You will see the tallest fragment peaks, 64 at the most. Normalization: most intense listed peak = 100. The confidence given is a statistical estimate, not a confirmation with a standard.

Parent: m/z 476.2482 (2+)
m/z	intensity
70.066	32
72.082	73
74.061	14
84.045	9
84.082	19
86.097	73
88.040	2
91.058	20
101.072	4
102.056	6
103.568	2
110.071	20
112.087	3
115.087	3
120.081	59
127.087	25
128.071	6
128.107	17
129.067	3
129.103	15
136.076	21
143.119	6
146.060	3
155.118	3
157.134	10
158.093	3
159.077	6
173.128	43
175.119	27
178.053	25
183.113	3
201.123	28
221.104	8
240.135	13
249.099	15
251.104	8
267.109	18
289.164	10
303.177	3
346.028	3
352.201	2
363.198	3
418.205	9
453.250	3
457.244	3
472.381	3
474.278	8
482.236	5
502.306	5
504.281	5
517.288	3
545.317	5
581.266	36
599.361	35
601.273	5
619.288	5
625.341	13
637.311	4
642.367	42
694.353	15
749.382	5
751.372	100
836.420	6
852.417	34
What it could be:
* VTGLYENR (99%)
Modifications: none | Formula: C41H66N12O14 | Calculated mass: 950.4821 Da | Cleavages seen: 7 of 7 | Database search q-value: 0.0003 | Protein: 5'-nucleotidase (PA0065, Q9I767) | Location: 83-90 | Organism: Pseudomonas aeruginosa | Precursor neutral mass: 950.482 Da | Stretches of unproven order: none
Fragment ions:
70.066	32	unassigned
72.082	73	imm. V
74.061	14	imm. T
84.045	9	imm. E-H2O
84.082	19	unassigned
86.097	73	imm. L/I
88.040	2	unassigned
91.058	20	unassigned
101.072	4	unassigned
102.056	6	imm. E
103.568	2	unassigned
110.071	20	unassigned
112.087	3	imm. R-NH3
115.087	3	unassigned
120.081	59	unassigned
127.087	25	unassigned
128.071	6	unassigned
128.107	17	unassigned
129.067	3	unassigned
129.103	15	unassigned
136.076	21	imm. Y
143.119	6	unassigned
146.060	3	unassigned
155.118	3	unassigned
157.134	10	unassigned
158.093	3	y1-NH3
159.077	6	internal TG
173.128	43	a2
175.119	27	y1
178.053	25	unassigned
183.113	3	b2-H2O
201.123	28	b2
221.104	8	unassigned
240.135	13	b3-H2O
249.099	15	unassigned
251.104	8	unassigned
267.109	18	unassigned
289.164	10	y2
303.177	3	unassigned
346.028	3	unassigned
352.201	2	unassigned
363.198	3	unassigned
418.205	9	y3
453.250	3	unassigned
457.244	3	unassigned
472.381	3	unassigned
474.278	8	unassigned
482.236	5	unassigned
502.306	5	unassigned
504.281	5	unassigned
517.288	3	unassigned
545.317	5	unassigned
581.266	36	y4
599.361	35	unassigned
601.273	5	unassigned
619.288	5	unassigned
625.341	13	unassigned
637.311	4	unassigned
642.367	42	unassigned
694.353	15	y5
749.382	5	unassigned
751.372	100	y6
836.420	6	unassigned
852.417	34	y7

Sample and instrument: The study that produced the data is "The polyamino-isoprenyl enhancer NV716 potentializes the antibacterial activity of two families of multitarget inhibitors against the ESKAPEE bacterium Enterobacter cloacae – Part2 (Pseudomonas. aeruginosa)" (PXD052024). The sample under study is from Pseudomonas aeruginosa BWHPSA046. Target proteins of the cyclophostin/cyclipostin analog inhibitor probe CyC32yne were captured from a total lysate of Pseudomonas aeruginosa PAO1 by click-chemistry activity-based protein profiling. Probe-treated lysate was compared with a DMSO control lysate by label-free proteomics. Recorded for this sample: strain: PAO1; material: total cell lysate; extract: streptavidin enrichment of desthiobiotin-clicked proteins. Digestion enzyme: trypsin. For these measurements the instrument was Q Exactive Plus. Where isotope peaks gave a fragment's charge, it was converted to its singly charged m/z.